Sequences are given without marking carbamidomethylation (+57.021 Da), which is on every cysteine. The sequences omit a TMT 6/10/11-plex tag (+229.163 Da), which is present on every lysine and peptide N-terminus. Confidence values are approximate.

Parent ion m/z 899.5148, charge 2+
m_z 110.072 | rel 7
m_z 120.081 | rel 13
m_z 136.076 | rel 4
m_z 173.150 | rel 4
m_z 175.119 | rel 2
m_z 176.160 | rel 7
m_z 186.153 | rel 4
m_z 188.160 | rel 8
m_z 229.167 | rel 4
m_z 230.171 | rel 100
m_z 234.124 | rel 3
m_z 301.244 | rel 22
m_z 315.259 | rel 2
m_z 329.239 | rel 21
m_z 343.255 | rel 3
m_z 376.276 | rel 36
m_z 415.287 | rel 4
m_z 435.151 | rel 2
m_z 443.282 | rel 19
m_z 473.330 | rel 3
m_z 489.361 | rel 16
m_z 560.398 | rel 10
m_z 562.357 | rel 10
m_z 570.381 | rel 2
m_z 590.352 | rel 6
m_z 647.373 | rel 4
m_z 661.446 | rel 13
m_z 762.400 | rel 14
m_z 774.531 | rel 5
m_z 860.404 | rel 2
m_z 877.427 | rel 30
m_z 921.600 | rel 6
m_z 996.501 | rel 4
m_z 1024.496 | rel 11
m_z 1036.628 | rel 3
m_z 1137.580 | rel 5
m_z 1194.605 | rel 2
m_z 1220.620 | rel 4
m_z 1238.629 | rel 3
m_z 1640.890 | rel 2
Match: VNFGDDFLTALK
Assignment confidence: 99%
PTMs: only the fixed ones; Error: +4.0 ppm; Bond coverage: 11 of 11; Taxon: Mus musculus; Measured neutral mass: 1797.015 Da
Ion assignments:
ion	m/z
F immonium	120.08
whole tag	230.17
a_1	301.24
b_1	329.24
y_1	376.28
a_2	415.29
int FGDD	435.15
b_2	443.28
y_2	489.36
y_3	560.40
a_3	562.36
b_3	590.35
b_4	647.37
y_4	661.45
b_5	762.40
y_5	774.53
b_6-17	860.40
b_6	877.43
y_6	921.60
a_7	996.50
b_7	1024.50
y_7	1036.63
b_8	1137.58
b_9-18	1220.62
b_9	1238.63

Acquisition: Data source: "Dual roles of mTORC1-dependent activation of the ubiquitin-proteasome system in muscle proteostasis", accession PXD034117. Taxon: Mus musculus. The sample: material: skeletal muscle. Protease: trypsin. Instrument used: Q Exactive HF.